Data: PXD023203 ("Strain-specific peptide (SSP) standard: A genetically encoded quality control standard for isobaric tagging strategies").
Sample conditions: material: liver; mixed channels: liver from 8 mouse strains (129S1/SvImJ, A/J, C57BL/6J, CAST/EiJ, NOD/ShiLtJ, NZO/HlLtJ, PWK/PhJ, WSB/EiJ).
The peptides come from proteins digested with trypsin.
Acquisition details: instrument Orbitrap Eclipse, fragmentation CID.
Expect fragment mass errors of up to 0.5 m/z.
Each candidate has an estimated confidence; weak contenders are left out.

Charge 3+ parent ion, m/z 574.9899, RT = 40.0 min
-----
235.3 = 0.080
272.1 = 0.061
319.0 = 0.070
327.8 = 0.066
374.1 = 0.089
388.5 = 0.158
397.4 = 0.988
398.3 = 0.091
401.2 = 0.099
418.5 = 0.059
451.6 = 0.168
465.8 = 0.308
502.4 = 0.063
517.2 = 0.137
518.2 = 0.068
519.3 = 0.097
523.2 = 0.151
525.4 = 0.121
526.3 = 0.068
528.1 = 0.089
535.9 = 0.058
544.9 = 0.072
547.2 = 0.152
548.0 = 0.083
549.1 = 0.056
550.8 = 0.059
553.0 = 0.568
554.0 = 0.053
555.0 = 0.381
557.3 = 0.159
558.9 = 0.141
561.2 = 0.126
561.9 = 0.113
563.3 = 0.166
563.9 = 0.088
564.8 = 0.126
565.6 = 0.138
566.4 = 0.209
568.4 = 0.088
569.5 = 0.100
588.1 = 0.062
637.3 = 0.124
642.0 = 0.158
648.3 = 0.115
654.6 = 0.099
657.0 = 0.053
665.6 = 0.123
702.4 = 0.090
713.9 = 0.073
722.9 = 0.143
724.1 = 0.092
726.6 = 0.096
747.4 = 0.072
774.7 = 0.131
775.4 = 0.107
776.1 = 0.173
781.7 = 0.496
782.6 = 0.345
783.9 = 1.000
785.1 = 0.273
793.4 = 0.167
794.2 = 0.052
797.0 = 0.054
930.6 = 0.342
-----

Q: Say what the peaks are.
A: {"272.1": "y2 +PR", "793.4": "y6", "397.4": "y6++", "517.2": "b2 +[+304.2071]-LV", "327.8": "b3++ +H", "401.2": "b4++ +F", "930.6": "b5 +E", "465.8": "b5++", "648.3": "b8++ +PHM", "726.6": "b9++ +R", "794.2": "y6 isotope"}

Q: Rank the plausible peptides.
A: [+304.2071]-LVHFEPHMRPR, very high